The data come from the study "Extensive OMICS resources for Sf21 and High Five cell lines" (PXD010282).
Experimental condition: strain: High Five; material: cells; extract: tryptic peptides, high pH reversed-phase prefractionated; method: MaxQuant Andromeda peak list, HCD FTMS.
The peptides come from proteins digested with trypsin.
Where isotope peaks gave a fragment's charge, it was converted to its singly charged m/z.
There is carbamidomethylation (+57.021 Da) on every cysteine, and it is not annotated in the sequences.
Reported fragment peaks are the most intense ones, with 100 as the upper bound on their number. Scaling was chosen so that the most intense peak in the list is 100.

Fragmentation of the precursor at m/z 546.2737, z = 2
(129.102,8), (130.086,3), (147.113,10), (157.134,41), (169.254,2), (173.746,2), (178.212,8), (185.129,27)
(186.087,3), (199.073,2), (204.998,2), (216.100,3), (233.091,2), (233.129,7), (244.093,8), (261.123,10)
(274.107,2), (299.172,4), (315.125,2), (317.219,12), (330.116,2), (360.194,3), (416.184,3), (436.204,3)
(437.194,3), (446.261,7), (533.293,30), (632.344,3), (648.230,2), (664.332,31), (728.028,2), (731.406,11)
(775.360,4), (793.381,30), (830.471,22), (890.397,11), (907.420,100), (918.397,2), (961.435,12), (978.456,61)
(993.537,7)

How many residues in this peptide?
It has 10 residues.

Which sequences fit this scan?
#1 LANEMSEGLK | 99%

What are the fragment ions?
129.10 y1-H2O+
130.09 y1-NH3+
147.11 y1+
157.13 a2+
185.13 b2+
186.09 int. AN
216.10 int. NE-CO
244.09 int. NE
299.17 b3+
317.22 y3+
446.26 y4+
533.29 y5+
664.33 y6+
775.36 y7-H2O+
793.38 y7+
890.40 y8-NH3+
907.42 y8+
961.44 y9-NH3+
978.46 y9+

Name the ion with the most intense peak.
Peak at m/z 907.420, assigned y8+: the last 8 residues (NEMSEGLK), charge 1+.

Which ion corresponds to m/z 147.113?
Assignment for m/z 147.113: y1+, i.e. the last residue (K), charge 1+.

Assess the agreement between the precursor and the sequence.
With a calculated m/z of 546.2737, the error comes to 0.0 ppm.